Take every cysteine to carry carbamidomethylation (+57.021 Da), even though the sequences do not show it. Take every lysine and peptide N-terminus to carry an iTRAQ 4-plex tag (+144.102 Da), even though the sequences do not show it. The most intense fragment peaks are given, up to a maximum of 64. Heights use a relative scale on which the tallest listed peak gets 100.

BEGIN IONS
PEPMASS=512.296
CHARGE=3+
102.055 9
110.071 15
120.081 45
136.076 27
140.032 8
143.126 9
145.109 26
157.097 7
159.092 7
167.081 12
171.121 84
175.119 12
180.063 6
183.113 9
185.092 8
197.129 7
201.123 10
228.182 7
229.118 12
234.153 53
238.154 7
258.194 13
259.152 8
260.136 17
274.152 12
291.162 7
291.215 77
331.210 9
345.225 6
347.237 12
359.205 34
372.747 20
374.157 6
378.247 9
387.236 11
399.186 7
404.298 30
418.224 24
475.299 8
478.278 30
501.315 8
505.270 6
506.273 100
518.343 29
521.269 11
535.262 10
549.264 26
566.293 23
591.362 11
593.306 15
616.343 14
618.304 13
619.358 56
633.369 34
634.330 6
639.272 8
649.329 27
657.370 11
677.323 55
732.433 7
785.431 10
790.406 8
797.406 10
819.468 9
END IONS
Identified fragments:
y1 +K: 291.215
y2 +L: 404.298
y3 +N: 518.343
y4 +D: 633.369
y5 +V: 732.433
y6 +S: 819.468
b1 +D: 260.136
b2 +V: 359.205
b3 +F: 506.273
b4 +L: 619.358
y3-NH3: 501.315
y4-NH3: 616.343
b6-H2O: 785.431
a2: 331.210
a3: 478.278
a4: 591.362
int. PS-CO: 157.097
int. PS-H2O: 167.081
int. PS: 185.092
int. PSVD: 399.186
F immonium: 120.081
tag ion: 145.109
Best hit: DVFLPSVDNLK
Reliability: 99%
Calculated monoisotopic mass: 1533.8646 Da
Matched intensity: 47%
Cleavages seen: 10 of 10
From protein: VIP36-like protein (Lman2l, P59481)
Protein's organism: Mus musculus

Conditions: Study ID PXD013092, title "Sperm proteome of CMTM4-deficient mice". Sample organism: Mus musculus. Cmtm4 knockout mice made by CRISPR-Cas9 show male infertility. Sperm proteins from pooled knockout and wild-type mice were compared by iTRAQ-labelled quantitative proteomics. Sample conditions: material: sperm; itraq mix: Cmtm4 knockout and wild type. Proteolysis was carried out with trypsin. Acquired on Q Exactive.